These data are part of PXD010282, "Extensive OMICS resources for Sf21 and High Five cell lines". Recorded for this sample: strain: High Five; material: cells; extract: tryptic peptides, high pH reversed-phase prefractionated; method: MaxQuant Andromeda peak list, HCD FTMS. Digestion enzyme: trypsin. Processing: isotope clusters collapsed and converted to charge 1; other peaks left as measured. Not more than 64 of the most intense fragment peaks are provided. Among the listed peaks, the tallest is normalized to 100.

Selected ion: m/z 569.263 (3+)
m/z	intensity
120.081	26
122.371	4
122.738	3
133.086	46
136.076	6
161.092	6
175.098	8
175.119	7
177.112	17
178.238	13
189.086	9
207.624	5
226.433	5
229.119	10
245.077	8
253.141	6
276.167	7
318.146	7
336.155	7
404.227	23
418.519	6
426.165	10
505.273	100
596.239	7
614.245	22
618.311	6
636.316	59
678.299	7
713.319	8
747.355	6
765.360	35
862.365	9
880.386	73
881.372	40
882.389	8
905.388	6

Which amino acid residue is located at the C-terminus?
Arginine (R).

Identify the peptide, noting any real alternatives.
TSFYDVIDEMTQTR (very high)

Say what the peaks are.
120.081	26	Imm-F
122.371	4	unknown
122.738	3	unknown
133.086	46	unknown
136.076	6	Imm-Y
161.092	6	a2
175.098	8	unknown
175.119	7	y1
177.112	17	unknown
178.238	13	unknown
189.086	9	b2
207.624	5	unknown
226.433	5	unknown
229.119	10	int(ID)
245.077	8	int(DE)
253.141	6	y4++
276.167	7	y2
318.146	7	b3-H2O
336.155	7	b3
404.227	23	y3
418.519	6	unknown
426.165	10	int(FYD)
505.273	100	y4
596.239	7	b5-H2O
614.245	22	b5
618.311	6	y5-H2O
636.316	59	y5
678.299	7	unknown
713.319	8	b6
747.355	6	y6-H2O
765.360	35	y6
862.365	9	y7-H2O
880.386	73	y7
881.372	40	unknown
882.389	8	unknown
905.388	6	unknown

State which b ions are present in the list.
b2, b3, b5 and b6.